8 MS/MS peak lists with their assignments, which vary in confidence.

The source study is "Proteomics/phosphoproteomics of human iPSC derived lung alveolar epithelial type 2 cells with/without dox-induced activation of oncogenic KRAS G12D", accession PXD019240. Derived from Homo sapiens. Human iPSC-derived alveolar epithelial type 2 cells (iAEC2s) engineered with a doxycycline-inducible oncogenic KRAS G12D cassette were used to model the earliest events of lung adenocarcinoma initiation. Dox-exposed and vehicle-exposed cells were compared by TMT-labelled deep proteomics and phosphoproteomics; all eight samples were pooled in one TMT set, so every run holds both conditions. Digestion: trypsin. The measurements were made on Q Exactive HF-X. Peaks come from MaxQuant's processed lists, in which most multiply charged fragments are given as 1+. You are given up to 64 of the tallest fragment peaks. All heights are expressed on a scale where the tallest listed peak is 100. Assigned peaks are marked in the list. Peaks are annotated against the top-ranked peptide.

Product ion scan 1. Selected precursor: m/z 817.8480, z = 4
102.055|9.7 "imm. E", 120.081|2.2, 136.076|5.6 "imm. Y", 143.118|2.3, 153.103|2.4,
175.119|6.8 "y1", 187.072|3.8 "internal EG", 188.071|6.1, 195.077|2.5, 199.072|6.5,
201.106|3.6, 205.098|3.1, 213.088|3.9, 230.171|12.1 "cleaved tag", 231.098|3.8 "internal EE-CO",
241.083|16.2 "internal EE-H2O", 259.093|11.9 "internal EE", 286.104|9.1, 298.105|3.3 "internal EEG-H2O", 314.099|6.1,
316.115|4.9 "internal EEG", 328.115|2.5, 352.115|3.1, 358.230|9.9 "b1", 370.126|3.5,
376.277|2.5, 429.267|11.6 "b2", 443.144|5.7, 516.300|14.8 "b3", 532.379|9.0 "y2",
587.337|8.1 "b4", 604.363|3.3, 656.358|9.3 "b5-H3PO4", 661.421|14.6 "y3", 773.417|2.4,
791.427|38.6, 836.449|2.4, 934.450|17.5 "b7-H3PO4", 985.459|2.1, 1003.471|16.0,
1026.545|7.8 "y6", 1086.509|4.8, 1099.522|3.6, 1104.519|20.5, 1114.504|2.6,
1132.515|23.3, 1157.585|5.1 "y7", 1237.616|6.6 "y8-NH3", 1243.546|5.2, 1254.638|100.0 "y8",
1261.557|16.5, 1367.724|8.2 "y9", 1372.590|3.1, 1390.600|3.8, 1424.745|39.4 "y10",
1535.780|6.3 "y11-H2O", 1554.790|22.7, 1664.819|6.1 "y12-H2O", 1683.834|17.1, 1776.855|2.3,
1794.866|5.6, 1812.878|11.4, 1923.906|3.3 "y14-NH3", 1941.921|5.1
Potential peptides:
  (+229.16)-QASAS(+79.97)YDS(+79.97)EEEEEGLPMSYDEK(+229.16)R | good
Error: +0.6 ppm
Backbone bonds with an ion: 12 of 22

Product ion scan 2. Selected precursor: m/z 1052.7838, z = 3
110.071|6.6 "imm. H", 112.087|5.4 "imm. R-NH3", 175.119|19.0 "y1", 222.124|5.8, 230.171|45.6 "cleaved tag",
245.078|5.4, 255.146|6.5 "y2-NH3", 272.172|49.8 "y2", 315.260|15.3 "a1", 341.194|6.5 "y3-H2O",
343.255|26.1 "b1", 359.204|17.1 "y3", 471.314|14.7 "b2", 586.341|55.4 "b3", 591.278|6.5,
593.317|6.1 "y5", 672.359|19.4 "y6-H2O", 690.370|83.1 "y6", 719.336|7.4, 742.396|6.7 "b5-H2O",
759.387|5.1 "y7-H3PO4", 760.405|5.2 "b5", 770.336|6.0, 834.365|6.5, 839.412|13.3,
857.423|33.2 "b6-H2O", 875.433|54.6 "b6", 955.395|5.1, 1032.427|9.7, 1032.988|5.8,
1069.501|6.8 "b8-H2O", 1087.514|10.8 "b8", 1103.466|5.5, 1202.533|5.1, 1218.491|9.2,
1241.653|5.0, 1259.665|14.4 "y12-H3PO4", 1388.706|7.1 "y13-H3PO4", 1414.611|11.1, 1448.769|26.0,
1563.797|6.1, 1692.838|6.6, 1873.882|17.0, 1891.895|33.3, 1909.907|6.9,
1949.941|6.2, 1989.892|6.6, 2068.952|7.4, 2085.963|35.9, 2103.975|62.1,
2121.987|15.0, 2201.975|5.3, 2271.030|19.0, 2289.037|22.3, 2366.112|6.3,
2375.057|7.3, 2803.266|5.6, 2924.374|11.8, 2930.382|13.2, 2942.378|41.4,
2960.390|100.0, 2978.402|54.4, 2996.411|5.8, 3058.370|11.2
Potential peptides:
  (+229.16)-LQDSSDPDT(+79.97)GSEEEGSSRLS(+79.97)PPHSPR | tentative
  (+229.16)-LQDSSDPDTGS(+79.97)EEEGSSRLS(+79.97)PPHSPR | speculative

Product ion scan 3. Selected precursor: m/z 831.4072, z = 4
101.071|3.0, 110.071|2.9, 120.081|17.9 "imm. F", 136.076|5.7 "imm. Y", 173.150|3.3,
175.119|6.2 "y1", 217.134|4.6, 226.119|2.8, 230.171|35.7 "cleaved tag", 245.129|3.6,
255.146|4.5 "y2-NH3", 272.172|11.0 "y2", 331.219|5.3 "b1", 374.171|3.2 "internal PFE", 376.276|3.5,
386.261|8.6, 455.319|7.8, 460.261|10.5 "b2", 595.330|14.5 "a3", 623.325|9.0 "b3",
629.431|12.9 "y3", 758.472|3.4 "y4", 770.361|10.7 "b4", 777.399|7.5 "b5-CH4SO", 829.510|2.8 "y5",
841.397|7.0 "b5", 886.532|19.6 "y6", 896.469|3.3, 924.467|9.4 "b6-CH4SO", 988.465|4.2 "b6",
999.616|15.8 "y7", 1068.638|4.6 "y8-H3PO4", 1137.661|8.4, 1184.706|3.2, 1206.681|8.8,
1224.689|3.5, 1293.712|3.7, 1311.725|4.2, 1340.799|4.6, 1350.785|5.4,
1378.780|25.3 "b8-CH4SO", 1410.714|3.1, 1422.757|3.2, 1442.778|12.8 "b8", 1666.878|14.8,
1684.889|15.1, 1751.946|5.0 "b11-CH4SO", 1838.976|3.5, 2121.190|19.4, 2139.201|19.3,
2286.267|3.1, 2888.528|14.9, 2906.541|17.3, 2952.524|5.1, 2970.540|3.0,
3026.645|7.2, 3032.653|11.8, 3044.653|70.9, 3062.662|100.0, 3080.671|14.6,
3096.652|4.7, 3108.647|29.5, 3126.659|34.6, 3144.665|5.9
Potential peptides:
  (+229.16)-TEYM(+15.99)AFPK(+229.16)PFES(+79.97)SSS(+79.97)IGAEK(+229.16)PR | speculative
  (+229.16)-TEYM(+15.99)AFPK(+229.16)PFESSS(+79.97)S(+79.97)IGAEK(+229.16)PR | speculative
  (+229.16)-TEYM(+15.99)AFPK(+229.16)PFESS(+79.97)SS(+79.97)IGAEK(+229.16)PR | speculative

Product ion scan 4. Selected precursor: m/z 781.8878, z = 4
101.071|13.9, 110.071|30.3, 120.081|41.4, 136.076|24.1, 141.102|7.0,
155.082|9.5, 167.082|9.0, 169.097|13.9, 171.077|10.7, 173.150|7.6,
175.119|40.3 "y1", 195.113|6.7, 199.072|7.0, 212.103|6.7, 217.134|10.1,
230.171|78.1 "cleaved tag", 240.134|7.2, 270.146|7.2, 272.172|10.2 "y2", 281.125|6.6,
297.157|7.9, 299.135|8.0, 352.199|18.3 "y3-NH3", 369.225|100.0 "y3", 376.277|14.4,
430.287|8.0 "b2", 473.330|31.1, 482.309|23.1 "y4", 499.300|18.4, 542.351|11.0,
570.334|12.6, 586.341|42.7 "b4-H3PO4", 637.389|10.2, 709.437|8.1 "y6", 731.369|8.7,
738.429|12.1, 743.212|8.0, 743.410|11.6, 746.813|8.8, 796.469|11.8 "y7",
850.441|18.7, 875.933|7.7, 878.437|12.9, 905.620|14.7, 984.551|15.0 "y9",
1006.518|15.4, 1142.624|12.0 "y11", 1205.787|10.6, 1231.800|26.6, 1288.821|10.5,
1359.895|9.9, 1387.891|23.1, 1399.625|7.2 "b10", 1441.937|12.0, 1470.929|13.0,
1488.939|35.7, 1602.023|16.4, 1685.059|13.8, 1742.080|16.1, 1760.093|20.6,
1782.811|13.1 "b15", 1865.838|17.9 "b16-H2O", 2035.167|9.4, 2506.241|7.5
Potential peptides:
  (+229.16)-TVSS(+79.97)PPTS(+79.97)PRPGSAATVSASTSNIIPPR | speculative
  (+229.16)-TVS(+79.97)SPPTS(+79.97)PRPGSAATVSASTSNIIPPR | speculative
  (+229.16)-TVSS(+79.97)PPT(+79.97)SPRPGSAATVSASTSNIIPPR | speculative
  (+229.16)-TVS(+79.97)SPPT(+79.97)SPRPGSAATVSASTSNIIPPR | speculative

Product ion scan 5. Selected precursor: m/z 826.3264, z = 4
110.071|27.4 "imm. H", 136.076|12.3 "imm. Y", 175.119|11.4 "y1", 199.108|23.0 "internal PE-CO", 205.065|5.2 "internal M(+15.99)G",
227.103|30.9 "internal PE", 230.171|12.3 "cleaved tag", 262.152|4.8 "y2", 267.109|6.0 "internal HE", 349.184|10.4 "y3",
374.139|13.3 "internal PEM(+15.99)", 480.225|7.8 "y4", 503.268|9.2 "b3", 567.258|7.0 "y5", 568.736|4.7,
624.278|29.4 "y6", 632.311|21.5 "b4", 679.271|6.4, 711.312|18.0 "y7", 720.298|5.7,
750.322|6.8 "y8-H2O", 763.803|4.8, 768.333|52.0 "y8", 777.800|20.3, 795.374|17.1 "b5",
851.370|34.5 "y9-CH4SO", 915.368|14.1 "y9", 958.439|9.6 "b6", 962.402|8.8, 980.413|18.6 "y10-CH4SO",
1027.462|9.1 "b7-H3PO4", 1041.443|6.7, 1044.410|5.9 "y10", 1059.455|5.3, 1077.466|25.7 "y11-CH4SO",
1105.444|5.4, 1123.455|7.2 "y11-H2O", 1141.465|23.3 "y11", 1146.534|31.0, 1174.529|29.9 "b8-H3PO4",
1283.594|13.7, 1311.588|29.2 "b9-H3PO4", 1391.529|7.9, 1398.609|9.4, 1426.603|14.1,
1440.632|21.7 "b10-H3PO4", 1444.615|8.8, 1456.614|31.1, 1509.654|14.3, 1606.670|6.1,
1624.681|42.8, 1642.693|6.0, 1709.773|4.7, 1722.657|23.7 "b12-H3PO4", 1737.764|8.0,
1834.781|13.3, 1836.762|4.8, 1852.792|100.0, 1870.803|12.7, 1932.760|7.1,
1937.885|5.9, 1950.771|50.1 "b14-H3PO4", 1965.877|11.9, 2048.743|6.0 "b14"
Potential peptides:
  (+229.16)-GSEEYYS(+79.97)FHES(+79.97)DLDLPEM(+15.99)GSGSMSSR | firm
Error: +1.7 ppm
Backbone bonds with an ion: 16 of 25

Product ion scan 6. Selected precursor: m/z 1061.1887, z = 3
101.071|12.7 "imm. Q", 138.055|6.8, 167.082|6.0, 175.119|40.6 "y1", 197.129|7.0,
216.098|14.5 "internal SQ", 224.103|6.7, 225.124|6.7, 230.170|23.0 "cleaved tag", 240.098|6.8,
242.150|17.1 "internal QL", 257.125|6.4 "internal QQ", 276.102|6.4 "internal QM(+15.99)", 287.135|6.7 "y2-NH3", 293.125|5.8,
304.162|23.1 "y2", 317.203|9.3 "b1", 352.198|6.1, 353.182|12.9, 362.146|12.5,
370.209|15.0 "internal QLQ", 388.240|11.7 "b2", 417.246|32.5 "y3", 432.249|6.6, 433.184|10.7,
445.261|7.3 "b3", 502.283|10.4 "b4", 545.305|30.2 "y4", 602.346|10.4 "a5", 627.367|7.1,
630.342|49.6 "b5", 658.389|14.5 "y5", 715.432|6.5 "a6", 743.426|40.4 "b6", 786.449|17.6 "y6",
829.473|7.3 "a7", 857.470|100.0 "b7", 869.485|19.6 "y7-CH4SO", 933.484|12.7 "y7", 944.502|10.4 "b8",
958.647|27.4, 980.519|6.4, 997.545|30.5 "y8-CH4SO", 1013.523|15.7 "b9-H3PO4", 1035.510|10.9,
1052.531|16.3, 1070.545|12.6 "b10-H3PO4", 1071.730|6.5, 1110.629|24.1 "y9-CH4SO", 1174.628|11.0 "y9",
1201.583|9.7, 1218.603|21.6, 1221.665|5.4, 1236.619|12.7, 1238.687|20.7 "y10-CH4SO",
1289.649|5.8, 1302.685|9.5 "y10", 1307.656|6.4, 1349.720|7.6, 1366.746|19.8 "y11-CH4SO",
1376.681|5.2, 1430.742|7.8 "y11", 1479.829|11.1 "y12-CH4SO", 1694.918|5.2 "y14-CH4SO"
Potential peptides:
  (+229.16)-SAGGQLNSS(+79.97)GPSASQLQQLQM(+15.99)QLQLER | good
Error: +0.2 ppm
Backbone bonds with an ion: 18 of 26

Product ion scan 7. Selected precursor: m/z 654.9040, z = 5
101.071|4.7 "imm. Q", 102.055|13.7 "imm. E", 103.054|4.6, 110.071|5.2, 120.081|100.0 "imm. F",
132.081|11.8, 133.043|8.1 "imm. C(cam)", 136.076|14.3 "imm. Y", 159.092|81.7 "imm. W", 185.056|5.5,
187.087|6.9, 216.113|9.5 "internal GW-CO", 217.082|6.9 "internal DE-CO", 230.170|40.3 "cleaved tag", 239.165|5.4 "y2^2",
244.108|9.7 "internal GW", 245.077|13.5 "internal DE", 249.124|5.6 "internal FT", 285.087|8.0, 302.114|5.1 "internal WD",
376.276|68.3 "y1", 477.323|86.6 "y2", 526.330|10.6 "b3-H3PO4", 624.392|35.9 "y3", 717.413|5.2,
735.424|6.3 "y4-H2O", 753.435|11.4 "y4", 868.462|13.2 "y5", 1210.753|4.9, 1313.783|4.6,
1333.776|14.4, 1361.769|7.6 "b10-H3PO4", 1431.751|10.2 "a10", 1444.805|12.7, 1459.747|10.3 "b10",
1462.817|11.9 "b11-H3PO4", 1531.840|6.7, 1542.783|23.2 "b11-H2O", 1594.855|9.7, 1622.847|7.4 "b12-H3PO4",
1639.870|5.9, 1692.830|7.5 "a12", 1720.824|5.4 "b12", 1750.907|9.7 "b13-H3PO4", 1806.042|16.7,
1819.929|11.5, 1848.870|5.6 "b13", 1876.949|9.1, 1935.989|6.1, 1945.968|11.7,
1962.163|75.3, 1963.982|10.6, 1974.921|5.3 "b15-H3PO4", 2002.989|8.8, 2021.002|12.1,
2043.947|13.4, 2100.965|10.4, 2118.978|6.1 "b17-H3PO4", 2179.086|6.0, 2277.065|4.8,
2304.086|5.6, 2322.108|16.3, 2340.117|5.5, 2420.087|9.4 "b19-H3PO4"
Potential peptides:
  (+229.16)-RAS(+79.97)SK(+229.16)GGGGYTC(+57.02)QS(+79.97)GSGWDEFTK(+229.16) | tentative
  (+229.16)-RASS(+79.97)K(+229.16)GGGGYTC(+57.02)QS(+79.97)GSGWDEFTK(+229.16) | speculative
  (+229.16)-RAS(+79.97)SK(+229.16)GGGGYTC(+57.02)QSGS(+79.97)GWDEFTK(+229.16) | speculative
  (+229.16)-RASS(+79.97)K(+229.16)GGGGYTC(+57.02)QSGS(+79.97)GWDEFTK(+229.16) | speculative

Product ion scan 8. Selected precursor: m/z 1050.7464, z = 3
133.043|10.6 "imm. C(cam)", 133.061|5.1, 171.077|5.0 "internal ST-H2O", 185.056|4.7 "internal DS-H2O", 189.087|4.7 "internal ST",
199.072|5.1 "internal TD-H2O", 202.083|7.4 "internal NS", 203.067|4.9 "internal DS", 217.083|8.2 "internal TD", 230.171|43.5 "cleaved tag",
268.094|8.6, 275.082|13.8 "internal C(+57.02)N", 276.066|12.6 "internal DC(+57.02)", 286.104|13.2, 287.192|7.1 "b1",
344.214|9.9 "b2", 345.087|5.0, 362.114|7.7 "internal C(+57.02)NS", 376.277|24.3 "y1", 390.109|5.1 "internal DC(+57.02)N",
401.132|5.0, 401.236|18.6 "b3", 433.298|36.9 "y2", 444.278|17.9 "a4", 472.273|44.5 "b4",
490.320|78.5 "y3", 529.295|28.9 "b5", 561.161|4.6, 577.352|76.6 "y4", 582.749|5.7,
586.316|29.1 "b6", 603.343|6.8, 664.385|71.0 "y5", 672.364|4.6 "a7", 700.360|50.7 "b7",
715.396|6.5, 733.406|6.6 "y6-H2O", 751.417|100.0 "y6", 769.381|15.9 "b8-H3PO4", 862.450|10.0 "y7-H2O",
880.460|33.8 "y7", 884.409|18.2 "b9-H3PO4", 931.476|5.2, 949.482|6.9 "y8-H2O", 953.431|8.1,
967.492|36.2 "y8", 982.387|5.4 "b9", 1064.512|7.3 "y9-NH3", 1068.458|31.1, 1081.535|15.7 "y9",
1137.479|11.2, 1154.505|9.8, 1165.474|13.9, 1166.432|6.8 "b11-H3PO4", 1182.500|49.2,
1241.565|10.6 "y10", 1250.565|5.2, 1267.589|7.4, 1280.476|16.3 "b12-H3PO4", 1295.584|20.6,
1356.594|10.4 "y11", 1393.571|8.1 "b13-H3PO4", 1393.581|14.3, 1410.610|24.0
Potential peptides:
  (+229.16)-GGGAGGNS(+79.97)DS(+79.97)DNLDSTDC(+57.02)NSESSSGGK(+229.16) | firm
Error: +0.1 ppm
Backbone bonds with an ion: 19 of 26